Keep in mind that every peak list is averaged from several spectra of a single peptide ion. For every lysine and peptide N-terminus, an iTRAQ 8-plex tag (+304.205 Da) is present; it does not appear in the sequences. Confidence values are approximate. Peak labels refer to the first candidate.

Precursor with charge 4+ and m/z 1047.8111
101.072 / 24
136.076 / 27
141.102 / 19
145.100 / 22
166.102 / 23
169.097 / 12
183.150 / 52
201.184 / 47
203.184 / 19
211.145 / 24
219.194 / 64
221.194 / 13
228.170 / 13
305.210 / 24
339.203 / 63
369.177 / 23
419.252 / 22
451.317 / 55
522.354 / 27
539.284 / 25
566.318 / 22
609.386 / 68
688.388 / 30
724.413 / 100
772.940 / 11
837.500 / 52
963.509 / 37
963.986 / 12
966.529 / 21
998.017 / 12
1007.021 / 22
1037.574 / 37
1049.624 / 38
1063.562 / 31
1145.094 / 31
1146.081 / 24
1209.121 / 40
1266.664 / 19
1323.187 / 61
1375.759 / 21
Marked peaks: 451.317 [y1 +K], 522.354 [y2 +A], 609.386 [y3 +S], 724.413 [y4 +N[+0.9840]], 837.500 [y5 +L], 966.529 [y6 +E], 1037.574 [y7 +A], 1375.759 [y10 +PLQ], 688.388 [y10++], 419.252 [b1 +N], 566.318 [b2 +F], 963.509 [b12++], 1007.021 [b13++ +S], 1063.562 [b14++ +L], 1145.094 [b15++ +Y], 1209.121 [b16++ +Q], 1323.187 [b18++ +ID], 998.017 [b13-H2O++], 141.102 [internal-PA-CO], 169.097 [internal-PA], 183.150 [internal-PL-CO], 211.145 [internal-PL], 339.203 [internal-PLQ], 539.284 [internal-PLQAE], 101.072 [immonium Q], 136.076 [immonium Y], 305.210 [tag ion]
Proposed sequence: NFIEGDKVNQGDSLYQIDPAPLQAELN[+0.9840]SAK
ID confidence: 0.99
Modifications: deamidation on N27 | Theoretical neutral mass: 4187.2154 Da | Backbone bonds with an ion: 16 of 29 | Protein: Multidrug resistance protein MdtE (mdtE, P37636) | Residues: 76-105 | Residues whose order the peaks leave open: I3-D12, I17-D18, P19-A20, P21-Q23

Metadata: The sample is from Escherichia coli. Note that fragmentation was by HCD.